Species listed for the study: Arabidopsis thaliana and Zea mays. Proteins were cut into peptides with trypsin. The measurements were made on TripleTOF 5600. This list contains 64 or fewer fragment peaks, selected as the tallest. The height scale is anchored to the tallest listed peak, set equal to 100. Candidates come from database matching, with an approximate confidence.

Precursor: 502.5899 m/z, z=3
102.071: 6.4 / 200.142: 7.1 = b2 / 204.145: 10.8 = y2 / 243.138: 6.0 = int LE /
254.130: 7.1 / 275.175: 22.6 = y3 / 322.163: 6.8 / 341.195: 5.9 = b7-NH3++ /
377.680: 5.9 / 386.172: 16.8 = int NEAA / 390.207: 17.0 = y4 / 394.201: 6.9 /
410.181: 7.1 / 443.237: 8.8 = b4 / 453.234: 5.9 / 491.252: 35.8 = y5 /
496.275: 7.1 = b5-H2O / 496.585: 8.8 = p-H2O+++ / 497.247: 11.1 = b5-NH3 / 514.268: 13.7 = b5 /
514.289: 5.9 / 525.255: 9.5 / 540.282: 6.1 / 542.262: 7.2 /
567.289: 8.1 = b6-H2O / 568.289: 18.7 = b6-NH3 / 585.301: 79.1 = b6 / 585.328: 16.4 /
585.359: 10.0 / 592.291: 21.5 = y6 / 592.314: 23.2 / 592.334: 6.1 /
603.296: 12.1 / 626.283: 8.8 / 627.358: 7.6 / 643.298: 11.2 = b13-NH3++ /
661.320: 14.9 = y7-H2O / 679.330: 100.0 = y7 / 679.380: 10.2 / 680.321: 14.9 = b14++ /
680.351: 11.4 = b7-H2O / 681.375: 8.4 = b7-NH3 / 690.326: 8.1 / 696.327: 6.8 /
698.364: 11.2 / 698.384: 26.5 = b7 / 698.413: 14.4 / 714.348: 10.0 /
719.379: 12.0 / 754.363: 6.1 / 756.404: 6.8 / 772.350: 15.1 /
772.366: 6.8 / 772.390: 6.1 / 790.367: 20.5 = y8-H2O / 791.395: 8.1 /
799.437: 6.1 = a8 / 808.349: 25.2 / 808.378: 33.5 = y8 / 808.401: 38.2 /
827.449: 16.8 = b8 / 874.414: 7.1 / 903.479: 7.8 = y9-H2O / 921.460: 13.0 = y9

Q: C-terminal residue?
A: K, that is, lysine.

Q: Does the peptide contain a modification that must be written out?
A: None to report.

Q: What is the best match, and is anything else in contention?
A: AKNEAALESTTDAGK
Conf.: high

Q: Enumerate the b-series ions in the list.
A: b2, b4, b5, b6, b7, b8 and b14.

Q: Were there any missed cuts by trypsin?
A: The missed-cleavage count is 1, with no cut after K2.